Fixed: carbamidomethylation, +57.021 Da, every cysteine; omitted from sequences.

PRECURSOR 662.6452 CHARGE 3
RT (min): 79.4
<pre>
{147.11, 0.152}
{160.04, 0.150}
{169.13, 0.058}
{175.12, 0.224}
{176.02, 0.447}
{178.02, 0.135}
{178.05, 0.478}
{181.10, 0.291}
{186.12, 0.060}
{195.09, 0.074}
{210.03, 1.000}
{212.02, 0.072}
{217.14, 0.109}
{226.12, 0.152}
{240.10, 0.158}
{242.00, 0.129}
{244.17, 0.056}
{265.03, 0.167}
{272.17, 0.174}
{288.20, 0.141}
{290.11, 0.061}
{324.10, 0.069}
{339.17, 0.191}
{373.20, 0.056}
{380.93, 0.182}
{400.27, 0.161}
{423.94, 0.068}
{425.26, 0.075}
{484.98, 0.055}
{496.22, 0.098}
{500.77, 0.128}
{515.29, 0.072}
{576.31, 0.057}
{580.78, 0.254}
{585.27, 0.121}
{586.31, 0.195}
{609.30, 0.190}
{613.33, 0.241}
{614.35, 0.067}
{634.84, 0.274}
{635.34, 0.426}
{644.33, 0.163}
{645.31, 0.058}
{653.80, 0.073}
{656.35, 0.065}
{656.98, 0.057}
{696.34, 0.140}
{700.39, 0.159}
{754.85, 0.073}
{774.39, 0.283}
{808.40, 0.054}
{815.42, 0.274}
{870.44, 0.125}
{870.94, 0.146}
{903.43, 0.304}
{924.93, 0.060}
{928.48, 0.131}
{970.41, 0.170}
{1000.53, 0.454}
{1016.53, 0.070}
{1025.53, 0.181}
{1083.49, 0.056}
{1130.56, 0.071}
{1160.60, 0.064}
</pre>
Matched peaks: {"y1": 175.12, "y2": 272.17, "y3": 400.27, "y4": 515.29, "y6": 774.39, "y7": 903.43, "y8": 1016.53, "y9": 1130.56, "y16++": 924.93, "b2": 195.09, "b5": 496.22, "b6": 609.30, "b7": 696.34, "b9": 970.41, "b10": 1083.49, "parent-NH3+++": 656.98}
Shortlist:
* HGTAEISCNLECVDKPR: 0.99
Mods: only the fixed ones
Formula: C80H132N26O29S2
Calculated monoisotopic mass: 1984.9095 Da
Mass error: +2.2 ppm
Matched intensity: 21%
Backbone bonds with an ion: 13 of 16
Protein: Titin (sls, Q9I7U4)
Organism: Drosophila melanogaster

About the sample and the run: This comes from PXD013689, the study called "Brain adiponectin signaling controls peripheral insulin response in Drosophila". Sampled organism(s): Drosophila melanogaster. Sample details: material: whole larvae lysate; extract: anti-Myc immunoprecipitation. Cleavage enzyme: trypsin. The instrument used was Q Exactive.